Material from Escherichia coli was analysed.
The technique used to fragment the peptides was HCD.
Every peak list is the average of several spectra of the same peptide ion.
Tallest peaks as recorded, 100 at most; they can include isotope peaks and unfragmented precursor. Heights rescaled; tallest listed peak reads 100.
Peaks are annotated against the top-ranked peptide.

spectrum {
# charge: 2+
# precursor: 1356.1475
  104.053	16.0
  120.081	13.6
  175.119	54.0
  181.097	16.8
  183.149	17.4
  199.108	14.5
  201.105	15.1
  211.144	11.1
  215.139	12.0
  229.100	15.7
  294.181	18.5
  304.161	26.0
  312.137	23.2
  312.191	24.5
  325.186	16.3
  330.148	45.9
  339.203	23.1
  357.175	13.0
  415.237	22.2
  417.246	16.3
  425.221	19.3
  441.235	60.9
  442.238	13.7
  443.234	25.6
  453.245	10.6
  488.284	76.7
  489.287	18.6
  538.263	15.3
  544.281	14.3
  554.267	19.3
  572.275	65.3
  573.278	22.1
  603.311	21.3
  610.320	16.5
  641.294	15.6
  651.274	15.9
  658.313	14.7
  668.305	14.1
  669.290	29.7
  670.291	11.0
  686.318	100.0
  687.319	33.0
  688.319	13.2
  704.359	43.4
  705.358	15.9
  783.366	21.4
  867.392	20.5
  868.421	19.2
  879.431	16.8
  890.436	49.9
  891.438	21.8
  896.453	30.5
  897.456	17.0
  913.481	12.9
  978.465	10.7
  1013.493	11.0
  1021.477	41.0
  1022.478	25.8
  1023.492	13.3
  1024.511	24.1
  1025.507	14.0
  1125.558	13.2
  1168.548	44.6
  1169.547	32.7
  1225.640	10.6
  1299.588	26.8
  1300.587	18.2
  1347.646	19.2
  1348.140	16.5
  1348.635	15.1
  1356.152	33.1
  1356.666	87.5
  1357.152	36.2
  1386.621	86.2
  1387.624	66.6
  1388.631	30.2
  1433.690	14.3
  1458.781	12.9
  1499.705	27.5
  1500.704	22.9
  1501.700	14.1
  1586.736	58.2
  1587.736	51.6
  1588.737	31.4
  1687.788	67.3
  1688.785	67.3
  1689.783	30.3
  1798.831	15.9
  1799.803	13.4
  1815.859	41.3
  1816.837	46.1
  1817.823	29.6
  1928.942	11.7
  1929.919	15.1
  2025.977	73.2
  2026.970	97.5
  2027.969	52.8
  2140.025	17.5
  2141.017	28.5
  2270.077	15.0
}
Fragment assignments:
175.119: y1
304.161: y2
417.246: y3
488.284: y4
603.311: y5
704.359: y6
890.436: y7
1021.477: y8
1168.548: y9
1299.588: y10
1386.621: y11
1499.705: y12
1586.736: y13
1687.788: y14
1928.942: y16
2025.977: y17
1013.493: y17++
2140.025: y18
229.100: b2
330.148: b3
443.234: b4
572.275: b5
686.318: b6
783.366: b7
896.453: b8
1024.511: b9
1125.558: b10
1798.831: y15-NH3
312.137: b3-H2O
425.221: b4-H2O
554.267: b5-H2O
668.305: b6-H2O
669.290: b6-NH3
879.431: b8-NH3
201.105: a2
415.237: a4
544.281: a5
1347.646: p-NH3++
1356.152: p++
181.097: int(PT-H2O)
183.149: int(PI-CO)
199.108: int(PT)
211.144: int(PI)
215.139: int(TL)
294.181: int(PTL-H2O)
312.191: int(PTL)
325.186: int(NPI)
339.203: int(PIQ)
357.175: int(LEN)
441.235: int(PTLE)
453.245: int(NPIQ)
104.053: imm. M
120.081: imm. F
442.238: int(PTLE) M+1
489.287: y4 M+1
573.278: b5 M+1
670.291: b6-NH3 M+1
687.319: b6 M+1
688.319: b6 M+2
705.358: y6 M+1
891.438: y7 M+1
897.456: b8 M+1
1022.478: y8 M+1
1023.492: y8 M+2
1025.507: b9 M+1
1169.547: y9 M+1
1300.587: y10 M+1
1348.140: p-NH3++ M+1
1348.635: p-NH3++ M+2
1356.666: p++ M+1
1357.152: p++ M+2
1387.624: y11 M+1
1388.631: y11 M+2
1500.704: y12 M+1
1501.700: y12 M+2
1587.736: y13 M+1
1588.737: y13 M+2
1688.785: y14 M+1
1689.783: y14 M+2
1929.919: y16 M+1
2026.970: y17 M+1
2027.969: y17 M+2
2141.017: y18 M+1
Proposed peptide: MPTLENPIQTSISMFMWTDAIER, 0.99
Molecular formula: C119H187N29O37S3
Bonds covered: 21 of 22
Organism: Escherichia coli